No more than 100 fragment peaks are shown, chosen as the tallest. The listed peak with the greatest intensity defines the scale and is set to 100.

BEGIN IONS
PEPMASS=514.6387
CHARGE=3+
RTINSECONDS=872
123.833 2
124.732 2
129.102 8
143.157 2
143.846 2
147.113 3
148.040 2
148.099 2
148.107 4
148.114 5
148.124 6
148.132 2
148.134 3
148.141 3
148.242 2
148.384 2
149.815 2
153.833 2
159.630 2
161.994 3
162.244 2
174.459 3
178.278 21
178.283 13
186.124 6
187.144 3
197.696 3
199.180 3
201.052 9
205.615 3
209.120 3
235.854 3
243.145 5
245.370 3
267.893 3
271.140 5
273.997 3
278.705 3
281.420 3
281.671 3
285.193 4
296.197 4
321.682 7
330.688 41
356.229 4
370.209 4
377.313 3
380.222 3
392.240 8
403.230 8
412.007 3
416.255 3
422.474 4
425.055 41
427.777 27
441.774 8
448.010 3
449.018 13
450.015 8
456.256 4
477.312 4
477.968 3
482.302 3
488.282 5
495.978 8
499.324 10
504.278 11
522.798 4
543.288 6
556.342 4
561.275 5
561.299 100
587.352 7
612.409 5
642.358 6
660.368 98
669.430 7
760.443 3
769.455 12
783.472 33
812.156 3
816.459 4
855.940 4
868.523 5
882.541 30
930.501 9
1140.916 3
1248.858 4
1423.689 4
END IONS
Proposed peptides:
1. GKVTIIGGGVVGTNAAK (99%)
Chemical formula: C67H120N20O21
Fragment assignments:
129.102: y1-18
147.113: y1
186.124: b2
271.140: internal GGGV
285.193: b3
321.682: y7-18^2+
330.688: y7^2+
380.222: y8^2+
392.240: b9^2+
403.230: y4
441.774: b10^2+
482.302: b5-17
499.324: b5
504.278: y5
543.288: y6-18
561.299: y6
612.409: b6
642.358: y7-18
660.368: y7
669.430: b7
783.472: b9
816.459: y9
882.541: b10
930.501: y11

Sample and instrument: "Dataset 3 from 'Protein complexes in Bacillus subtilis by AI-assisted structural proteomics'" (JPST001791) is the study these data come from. The sample comes from Bacillus subtilis subsp. subtilis str. 168. Recorded for this sample: strain: 168; material: cells, soluble proteome; treatment: in-cell crosslinking with DSSO; extract: crosslinked peptides enriched by cation exchange and size exclusion chromatography. Digestion protease: trypsin. The instrument in this experiment was Orbitrap Fusion Lumos.